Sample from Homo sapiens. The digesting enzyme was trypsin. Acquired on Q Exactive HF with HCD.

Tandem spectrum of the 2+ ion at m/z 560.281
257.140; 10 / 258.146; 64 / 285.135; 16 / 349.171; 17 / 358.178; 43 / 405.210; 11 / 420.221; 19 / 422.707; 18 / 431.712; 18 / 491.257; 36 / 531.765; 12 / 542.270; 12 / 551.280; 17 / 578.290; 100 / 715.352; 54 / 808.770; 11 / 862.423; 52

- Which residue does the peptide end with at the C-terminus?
  R (arginine).

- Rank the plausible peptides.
  1. GK(lac)FHSASASR (0.90)

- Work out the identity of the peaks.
  internal FH-CO 257.140, b2 258.146, internal FH 285.135, y7-H2O^2+ 349.171, y7^2+ 358.178, b3 405.210, y4 420.221, y8-H2O^2+ 422.707, y8^2+ 431.712, y5 491.257, y9^2+ 531.765, b4 542.270, parent-H2O^2+ 551.280, y6 578.290, y7 715.352, y8 862.423

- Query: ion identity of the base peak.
  The signal at m/z 578.290 corresponds to y6, namely the last 6 residues (SASASR), charge 1+.

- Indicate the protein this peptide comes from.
  MAX gene-associated protein (MGA, Q8IWI9), residues 797 to 806.

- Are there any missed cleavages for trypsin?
  The peptide contains none.